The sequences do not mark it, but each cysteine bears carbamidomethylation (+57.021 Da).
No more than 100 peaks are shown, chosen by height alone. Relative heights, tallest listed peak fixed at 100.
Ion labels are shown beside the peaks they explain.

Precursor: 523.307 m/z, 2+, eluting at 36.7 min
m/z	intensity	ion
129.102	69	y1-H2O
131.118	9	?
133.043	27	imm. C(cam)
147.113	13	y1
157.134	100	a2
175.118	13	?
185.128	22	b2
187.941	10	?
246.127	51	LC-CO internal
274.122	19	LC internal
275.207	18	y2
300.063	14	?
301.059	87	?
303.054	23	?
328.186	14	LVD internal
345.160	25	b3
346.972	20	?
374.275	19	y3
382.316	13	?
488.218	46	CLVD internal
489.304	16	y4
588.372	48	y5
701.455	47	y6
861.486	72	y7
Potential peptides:
  ALCLVDVKK (prob. 99%)
PTMs: only the fixed ones
Monoisotopic mass: 1044.6002 Da
Cleavages seen: 7 of 8
Organism: Homo sapiens
Precursor neutral mass: 1044.599 Da
Order not fixed by the main ion series: A1-L2

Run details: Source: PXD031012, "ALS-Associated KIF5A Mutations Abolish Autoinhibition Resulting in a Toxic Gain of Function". Taxonomy: Homo sapiens. Conditions of this sample: strain: SK-N-AS; material: cell lysate; treatment: anti-V5 immunoprecipitation; time: 24 h after transfection; extract: V5 immunoprecipitate eluate; method: nanoLC C18, positive mode, DDA, Q Exactive. Enzymatic digestion was performed using trypsin.